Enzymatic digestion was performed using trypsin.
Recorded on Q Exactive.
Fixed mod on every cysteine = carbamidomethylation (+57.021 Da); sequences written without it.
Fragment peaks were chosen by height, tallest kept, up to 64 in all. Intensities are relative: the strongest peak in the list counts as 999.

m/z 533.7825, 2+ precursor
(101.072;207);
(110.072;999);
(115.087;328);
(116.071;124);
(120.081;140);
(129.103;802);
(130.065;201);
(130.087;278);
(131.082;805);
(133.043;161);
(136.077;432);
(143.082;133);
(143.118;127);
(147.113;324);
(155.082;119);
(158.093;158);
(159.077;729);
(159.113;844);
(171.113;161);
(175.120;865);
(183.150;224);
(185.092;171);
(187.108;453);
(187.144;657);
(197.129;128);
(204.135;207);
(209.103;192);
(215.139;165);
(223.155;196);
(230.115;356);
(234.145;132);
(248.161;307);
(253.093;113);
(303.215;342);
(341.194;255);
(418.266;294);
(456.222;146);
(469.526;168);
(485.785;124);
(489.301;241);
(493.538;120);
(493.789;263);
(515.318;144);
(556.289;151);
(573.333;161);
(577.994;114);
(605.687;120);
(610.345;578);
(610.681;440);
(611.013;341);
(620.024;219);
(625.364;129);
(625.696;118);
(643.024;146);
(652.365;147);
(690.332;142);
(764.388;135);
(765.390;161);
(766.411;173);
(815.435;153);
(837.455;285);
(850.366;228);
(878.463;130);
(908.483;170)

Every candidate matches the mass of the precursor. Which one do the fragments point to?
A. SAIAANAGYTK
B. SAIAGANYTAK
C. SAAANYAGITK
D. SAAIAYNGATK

C
Ion matches (b and y): 4 for A, 3 for B, 10 for C and 6 for D.

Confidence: 0.99
Labelled peaks: {"y1": 147.113, "y2": 248.161, "y4": 418.266, "y5": 489.301, "y6": 652.365, "y7": 766.411, "y8": 837.455, "y9": 908.483, "b2": 159.077, "b3": 230.115, "y1-H2O": 129.103, "y1-NH3": 130.087, "a2": 131.082, "Y immonium": 136.077}